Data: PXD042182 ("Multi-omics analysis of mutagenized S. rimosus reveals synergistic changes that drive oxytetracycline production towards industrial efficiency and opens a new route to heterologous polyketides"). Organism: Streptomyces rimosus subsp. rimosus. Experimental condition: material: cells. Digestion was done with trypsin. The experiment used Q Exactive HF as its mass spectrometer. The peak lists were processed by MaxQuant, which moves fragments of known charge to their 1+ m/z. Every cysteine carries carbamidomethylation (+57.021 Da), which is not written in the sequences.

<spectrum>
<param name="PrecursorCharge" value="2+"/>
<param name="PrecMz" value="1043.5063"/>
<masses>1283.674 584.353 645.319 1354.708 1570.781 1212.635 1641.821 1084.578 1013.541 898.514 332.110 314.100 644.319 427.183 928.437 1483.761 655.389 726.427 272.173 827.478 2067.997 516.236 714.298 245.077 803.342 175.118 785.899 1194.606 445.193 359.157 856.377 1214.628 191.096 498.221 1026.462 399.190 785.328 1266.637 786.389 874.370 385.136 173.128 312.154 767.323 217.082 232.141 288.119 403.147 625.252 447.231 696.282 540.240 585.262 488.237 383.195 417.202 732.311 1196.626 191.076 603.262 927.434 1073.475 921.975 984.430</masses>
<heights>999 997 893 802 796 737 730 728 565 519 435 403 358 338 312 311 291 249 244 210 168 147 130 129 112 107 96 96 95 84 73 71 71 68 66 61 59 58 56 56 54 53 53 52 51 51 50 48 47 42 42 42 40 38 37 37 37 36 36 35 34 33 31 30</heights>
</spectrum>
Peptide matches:
  DESIASEAAQADATAAPSKPR	99%
PTMs: none
Calculated monoisotopic mass: 2084.9974 Da
Matched intensity: 79%
Organism: Streptomyces rimosus
Matched peaks: y1 175.118, y2 272.173, y5 584.353, y6 655.389, y7 726.427, y8 827.478, y9 898.514, y10 1013.541, y11 1084.578, y12 1212.635, y13 1283.674, y14 1354.708, y15 1483.761, y16 1570.781, y16(2+) 785.899, y17 1641.821, b2 245.077, b3 332.110, b4 445.193, b5 516.236, b6 603.262, b7 732.311, b8 803.342, b9 874.370, b11 1073.475, y13-NH3 1266.637, b3-H2O 314.100, b4-H2O 427.183, b5-H2O 498.221, b7-H2O 714.298, b8-H2O 785.328, b9-H2O 856.377, b10-H2O 984.430, a2 217.082, a4 417.202, a5 488.237, internal ASE 288.119, internal ASEA 359.157